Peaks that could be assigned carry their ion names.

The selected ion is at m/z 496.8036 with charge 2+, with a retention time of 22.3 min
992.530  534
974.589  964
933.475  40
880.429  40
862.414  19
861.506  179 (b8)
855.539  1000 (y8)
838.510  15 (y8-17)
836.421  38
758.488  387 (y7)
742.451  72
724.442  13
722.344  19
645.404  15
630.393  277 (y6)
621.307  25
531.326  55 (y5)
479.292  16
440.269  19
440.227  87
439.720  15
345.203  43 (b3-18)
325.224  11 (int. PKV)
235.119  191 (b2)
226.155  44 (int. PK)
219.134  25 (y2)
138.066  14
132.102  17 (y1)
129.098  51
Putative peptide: HPKVGRVSI (firm, 99%)
Mods: none | Molecular formula: C44H77N15O11 | Monoisotopic mass: 991.5927 Da | Intensity explained: 53% | Backbone bonds with an ion: 6 of 8 | Taxon: Homo sapiens | Residues the ladder does not order: G5-V7

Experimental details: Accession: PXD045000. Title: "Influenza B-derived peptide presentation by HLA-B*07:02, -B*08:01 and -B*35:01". Sample organism: Homo sapiens. Sample details: strain: C1R.B*07:02; material: B-lymphoblastoid cells; genotype: transfected with HLA-B*07:02; treatment: uninfected; extract: HLA class I peptides immunopurified with W6/32 antibody; fraction: pool 3. No enzymatic digestion preceded the measurement of these peptides. The instrument was Q Exactive.